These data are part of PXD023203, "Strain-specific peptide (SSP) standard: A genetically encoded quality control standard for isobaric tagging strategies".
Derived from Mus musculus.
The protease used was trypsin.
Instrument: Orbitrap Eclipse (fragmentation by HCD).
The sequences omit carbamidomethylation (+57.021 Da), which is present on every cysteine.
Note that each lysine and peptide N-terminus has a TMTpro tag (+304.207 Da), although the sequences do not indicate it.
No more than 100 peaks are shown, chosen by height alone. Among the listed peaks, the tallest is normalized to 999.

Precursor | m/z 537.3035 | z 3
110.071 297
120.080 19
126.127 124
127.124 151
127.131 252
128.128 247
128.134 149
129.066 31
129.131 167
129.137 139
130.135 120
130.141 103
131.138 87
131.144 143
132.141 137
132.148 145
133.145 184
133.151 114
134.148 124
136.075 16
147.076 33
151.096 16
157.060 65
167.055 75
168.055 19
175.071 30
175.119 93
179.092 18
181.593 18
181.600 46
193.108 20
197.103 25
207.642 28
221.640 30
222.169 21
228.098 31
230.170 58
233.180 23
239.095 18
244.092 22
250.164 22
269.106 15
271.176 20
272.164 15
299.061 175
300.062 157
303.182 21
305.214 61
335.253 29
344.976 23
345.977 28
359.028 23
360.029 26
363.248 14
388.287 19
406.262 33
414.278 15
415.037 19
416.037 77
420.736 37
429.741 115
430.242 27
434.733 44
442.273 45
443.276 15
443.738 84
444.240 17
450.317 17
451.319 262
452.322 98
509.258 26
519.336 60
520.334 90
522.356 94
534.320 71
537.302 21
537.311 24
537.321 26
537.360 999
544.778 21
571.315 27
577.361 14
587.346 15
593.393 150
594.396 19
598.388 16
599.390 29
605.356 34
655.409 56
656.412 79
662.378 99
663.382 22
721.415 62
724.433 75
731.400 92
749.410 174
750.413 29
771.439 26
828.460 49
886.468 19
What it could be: {"TQAGSHMAAK": "confident"}
PTMs: only the fixed ones | Chemical formula: C56[13C]14H118N16[15N]4O20S | Calculated mass: 1608.8903 Da | Error: -1.0 ppm | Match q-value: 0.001 | Organism: Mus musculus | Observed mass: 1608.889 Da | Termini: one end was not made by the enzyme | Order not fixed by the main ion series: none
What each peak is: 110.071 Imm-H; 451.319 y1; 127.131 reporter; 128.128 reporter; 133.145 reporter; 749.410 b5; 129.131 reporter; 127.124 reporter; 593.393 y3; 128.134 reporter; 132.148 reporter; 131.144 reporter; 129.137 reporter; 132.141 reporter; 134.148 reporter; 126.127 reporter; 130.135 reporter; 133.151 reporter; 130.141 reporter; 662.378 b4; 452.322 y1 isotope; 522.356 y2; 731.400 b5-H2O; 131.138 reporter; 443.738 b6++; 724.433 y4; 534.320 b2; 721.415 a5; 305.214 whole tag; 434.733 b6-H2O++; 605.356 b3; 406.262 b1; 129.066 int(AG); 750.413 b5 isotope; 509.258 b7++; 663.382 b4 isotope; 544.778 b8++; 537.302 prec+++; 886.468 b6; 594.396 y3 isotope; 444.240 b6++ isotope; 269.106 int(HM); 587.346 b3-H2O; 577.361 a3